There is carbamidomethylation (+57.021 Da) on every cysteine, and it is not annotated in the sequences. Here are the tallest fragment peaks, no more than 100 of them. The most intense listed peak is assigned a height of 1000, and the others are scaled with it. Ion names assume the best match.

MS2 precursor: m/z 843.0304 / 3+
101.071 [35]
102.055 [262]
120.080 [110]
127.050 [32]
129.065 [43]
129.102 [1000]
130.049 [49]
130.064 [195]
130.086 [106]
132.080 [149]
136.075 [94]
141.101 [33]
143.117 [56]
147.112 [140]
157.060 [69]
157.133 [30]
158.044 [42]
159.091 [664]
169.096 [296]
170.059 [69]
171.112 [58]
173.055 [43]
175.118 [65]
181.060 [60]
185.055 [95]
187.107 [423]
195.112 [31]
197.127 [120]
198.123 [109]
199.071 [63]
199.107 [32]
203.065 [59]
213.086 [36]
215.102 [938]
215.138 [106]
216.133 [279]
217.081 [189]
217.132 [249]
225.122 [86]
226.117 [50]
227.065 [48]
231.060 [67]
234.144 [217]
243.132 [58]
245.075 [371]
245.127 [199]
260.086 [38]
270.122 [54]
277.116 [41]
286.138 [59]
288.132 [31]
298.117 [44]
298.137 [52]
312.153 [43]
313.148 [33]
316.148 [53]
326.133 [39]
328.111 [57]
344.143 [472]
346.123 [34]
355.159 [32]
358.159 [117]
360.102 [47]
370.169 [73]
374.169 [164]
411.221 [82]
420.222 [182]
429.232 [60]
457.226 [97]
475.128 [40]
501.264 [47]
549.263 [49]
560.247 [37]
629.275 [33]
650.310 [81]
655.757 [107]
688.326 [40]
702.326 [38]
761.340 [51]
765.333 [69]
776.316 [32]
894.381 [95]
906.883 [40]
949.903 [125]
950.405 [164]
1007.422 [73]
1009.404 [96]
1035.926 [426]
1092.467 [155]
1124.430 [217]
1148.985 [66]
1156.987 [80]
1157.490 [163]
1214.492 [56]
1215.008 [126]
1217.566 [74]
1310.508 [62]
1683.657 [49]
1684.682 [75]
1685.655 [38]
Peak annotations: 102.06 imm(E), 120.08 imm(F), 129.10 y1-H2O, 130.09 y1-NH3, 143.12 LG-CO internal, 147.11 y1, 159.09 imm(W), 171.11 LG internal, 173.06 GD internal, 185.06 DS-H2O internal, 187.11 a2, 199.07 DT-H2O internal, 203.07 DS internal, 215.10 b2, 215.14 EL-CO internal, 216.13 y2-H2O, 217.08 DT internal, 217.13 PF-CO internal, 225.12 EL-H2O internal, 227.07 DE-H2O internal, 231.06 N(+0.98)D internal, 234.14 y2, 243.13 EL internal, 245.08 DE internal, 245.13 PF internal, 260.09 GDS internal, 277.12 FE internal, 286.14 LGD internal, 316.15 a3, 326.13 b3-H2O, 328.11 EDT-H2O internal, 344.14 b3, 346.12 EDT internal, 358.16 DEL internal, 360.10 N(+0.98)DE internal, 374.17 y6-H2O 2+, 420.22 y3, 429.23 a4, 457.23 b4, 475.13 N(+0.98)DED internal, 549.26 y4, 560.25 PFEW internal, 629.28 b6, 650.31 y5, 655.76 y10 2+, 702.33 b12 2+, 765.33 y6, 894.38 y7, 949.90 y15 2+, 950.41 y15 2+ M+1, 1007.42 y16 2+, 1009.40 y8, 1035.93 y17 2+, 1092.47 y18 2+, 1124.43 y9, 1156.99 y19 2+, 1157.49 y19 2+ M+1, 1214.49 y20 2+, 1217.57 b11, 1310.51 y10, 1683.66 y13
Peptide: VDELGDSKPFEWN(+0.98)DEDTEWSK, confident
Calculated mass: 2526.0711 Da
Precursor error: -0.7 ppm
Share of listed intensity explained: 79%
Bonds covered: 17 of 20
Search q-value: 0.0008
Precursor neutral mass: 2526.069 Da
Residues whose order the peaks leave open: S7-K8, P9-E11

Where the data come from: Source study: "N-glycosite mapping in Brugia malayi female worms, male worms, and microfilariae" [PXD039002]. This sample is of Brugia malayi origin. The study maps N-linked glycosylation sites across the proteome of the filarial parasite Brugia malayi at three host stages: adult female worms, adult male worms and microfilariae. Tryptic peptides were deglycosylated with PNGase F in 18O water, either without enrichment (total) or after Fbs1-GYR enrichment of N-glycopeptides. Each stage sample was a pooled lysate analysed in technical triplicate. The sample: material: microfilariae; time: microfilariae; treatment: PNGase F deglycosylation in 18O water; extract: total tryptic peptides (no enrichment). The proteins had been digested by trypsin. Instrument and fragmentation method: Q Exactive, HCD.